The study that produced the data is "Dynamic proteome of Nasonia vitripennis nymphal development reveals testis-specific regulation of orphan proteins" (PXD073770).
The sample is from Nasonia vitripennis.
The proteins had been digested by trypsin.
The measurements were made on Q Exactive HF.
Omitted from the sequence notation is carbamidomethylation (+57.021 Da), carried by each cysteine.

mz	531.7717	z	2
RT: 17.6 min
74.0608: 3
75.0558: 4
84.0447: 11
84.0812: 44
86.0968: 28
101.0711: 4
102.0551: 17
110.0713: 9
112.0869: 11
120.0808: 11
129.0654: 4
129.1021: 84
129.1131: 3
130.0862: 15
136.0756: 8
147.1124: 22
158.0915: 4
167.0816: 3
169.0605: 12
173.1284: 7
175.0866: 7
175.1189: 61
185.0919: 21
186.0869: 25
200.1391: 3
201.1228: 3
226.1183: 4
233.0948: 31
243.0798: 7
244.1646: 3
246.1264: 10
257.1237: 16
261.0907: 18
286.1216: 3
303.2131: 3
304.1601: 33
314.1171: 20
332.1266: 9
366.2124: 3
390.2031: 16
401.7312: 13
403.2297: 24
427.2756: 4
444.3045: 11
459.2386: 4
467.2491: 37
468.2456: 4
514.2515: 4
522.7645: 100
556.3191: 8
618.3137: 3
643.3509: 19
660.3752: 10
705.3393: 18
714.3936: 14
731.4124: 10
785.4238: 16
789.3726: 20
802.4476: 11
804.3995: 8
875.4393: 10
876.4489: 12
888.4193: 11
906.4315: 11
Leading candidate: EMAASEIRR
Confidence: almost certain, 99%
Formula: C42H75N15O15S
Calculated monoisotopic mass: 1061.5288 Da
Precursor mass error: +0.1 ppm
Observed mass: 1061.529 Da
What each peak is: 522.76 -> prec-H2O++; 175.12 -> y1; 467.25 -> y8++; 233.09 -> a2; 86.10 -> imm(L/I); 314.12 -> b3-H2O; 643.35 -> y5-NH3; 261.09 -> b2; 102.06 -> a1; 785.42 -> y7-NH3; 714.39 -> y6-NH3; 401.73 -> y7++; 802.45 -> y7; 888.42 -> b8; 84.04 -> imm(E-H2O); 444.30 -> y3; 112.09 -> imm(R-NH3); 731.41 -> y6; 660.38 -> y5; 332.13 -> b3; 556.32 -> y4-NH3; 243.08 -> b2-H2O; 158.09 -> y1-NH3; 427.28 -> y3-NH3; 129.11 -> imm(R); 366.21 -> y6++